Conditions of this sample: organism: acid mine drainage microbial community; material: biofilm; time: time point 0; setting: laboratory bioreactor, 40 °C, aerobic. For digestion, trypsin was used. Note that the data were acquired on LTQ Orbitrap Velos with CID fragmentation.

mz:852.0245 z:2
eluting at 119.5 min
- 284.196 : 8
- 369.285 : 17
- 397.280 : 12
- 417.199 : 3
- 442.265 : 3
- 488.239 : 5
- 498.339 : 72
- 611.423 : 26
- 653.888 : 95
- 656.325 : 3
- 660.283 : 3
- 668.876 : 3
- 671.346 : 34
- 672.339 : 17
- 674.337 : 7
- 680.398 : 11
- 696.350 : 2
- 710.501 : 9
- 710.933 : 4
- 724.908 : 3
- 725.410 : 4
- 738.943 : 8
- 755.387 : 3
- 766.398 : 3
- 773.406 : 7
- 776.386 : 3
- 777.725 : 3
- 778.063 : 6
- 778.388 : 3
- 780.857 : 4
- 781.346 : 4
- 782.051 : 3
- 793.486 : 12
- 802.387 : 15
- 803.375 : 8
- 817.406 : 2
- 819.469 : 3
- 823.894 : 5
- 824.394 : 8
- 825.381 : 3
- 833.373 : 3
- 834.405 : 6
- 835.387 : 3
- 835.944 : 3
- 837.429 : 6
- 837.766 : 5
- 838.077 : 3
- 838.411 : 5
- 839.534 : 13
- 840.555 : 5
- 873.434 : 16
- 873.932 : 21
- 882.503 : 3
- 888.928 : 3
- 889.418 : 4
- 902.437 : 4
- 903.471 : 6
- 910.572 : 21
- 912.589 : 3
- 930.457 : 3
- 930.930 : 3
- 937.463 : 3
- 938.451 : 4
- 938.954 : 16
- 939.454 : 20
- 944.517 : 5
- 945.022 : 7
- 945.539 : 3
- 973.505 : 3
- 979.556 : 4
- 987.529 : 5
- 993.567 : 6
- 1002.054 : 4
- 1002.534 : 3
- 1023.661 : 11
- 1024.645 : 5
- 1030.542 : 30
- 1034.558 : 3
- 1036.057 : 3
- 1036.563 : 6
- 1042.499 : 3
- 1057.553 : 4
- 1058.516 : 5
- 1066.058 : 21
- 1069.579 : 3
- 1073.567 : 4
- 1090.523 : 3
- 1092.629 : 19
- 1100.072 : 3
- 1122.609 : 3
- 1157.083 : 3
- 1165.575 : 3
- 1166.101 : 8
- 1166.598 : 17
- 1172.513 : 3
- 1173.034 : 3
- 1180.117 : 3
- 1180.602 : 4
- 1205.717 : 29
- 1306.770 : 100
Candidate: LLGLPGEIAEVIPLLR, secure
Chemical formula: C80H139N19O21 | Calculated mass: 1702.0393 Da | Precursor mass error: -2.8 ppm | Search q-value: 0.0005 | Precursor neutral mass: 1702.034 Da | Residues whose order the peaks leave open: P5-E7, P13-R16
Ion assignments:
498.339 y4
611.423 y5
710.501 y6
839.534 y7
910.572 y8
1023.661 y9
1306.770 y12
653.888 y12++
738.943 y14++
284.196 b3
397.280 b4
680.398 b7
793.486 b8
993.567 b10
1092.629 b11
1205.717 b12
369.285 a4